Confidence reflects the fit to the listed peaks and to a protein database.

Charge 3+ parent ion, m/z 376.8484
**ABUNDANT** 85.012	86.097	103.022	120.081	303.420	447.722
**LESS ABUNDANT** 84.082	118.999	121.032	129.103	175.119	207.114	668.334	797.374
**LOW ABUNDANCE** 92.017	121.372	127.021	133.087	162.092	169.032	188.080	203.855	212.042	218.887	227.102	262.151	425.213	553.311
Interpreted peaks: 175.119 y1, 262.151 y2, 425.213 y3, 553.311 y4, 668.334 y5, 797.374 y6, 447.722 y7^2+, 207.114 a2, 227.102 int PE, 84.082 immonium K-NH3, 120.081 immonium F
Call: FSPEDKYSR, secure
Mods: none
Elemental formula: C50H73N13O17
Precursor mass error: -1.2 ppm
Explained intensity: 49%
Bond coverage: 7 of 8
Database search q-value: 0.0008
Protein match: Nucleolar protein 10 (Dvir\GJ20125, B4LKP4)
Position in protein: 35-43
Observed mass: 1127.523 Da
Stretches of unproven order: F1-S2

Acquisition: The sample originates from Drosophila virilis. FLAG pull-down; on-bead trypsin digestion, reduction, alkylation, desalting; Ultimate 3000 nanoLC, 15 cm ReproSil C18-AQ column, 50-min acetonitrile gradient; Q Exactive HF, data-dependent top-10 acquisition, label-free. Experimental condition: treatment: FLAG pull-down of MSL2vir-FLAG; extract: anti-FLAG affinity purification, on-bead tryptic digest. Digest: trypsin. Fragmentation: HCD; instrument: Q Exactive HF.